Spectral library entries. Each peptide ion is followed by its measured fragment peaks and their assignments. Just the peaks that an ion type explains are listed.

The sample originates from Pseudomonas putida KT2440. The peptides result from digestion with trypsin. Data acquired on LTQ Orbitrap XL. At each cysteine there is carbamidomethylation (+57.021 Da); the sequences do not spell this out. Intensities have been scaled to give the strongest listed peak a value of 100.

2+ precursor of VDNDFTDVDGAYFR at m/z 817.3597
120.081   16 = immonium F
175.119   18 = y1
215.102   29 = b2
230.077   18 = internal DN
244.093   9 = internal DGA
345.105   23 = internal DND
444.171   24 = b4
485.250   18 = y3
613.310   62 = y5
728.335   64 = y6
827.406   35 = y7
942.429   55 = y8
1043.481   100 = y9
1190.541   40 = y10
1305.566   15 = y11
Assignment confidence: 0.99

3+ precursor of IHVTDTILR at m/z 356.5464
74.061   13 = immonium T
86.097   100 = immonium L/I
110.071   6 = immonium H
175.119   32 = y1
237.133   3 = internal HV
251.150   24 = b2
271.176   4 = y2-NH3
288.203   77 = y2
350.220   11 = b3
401.288   18 = y3
451.269   4 = b4
566.292   4 = b5
Assignment confidence: 0.99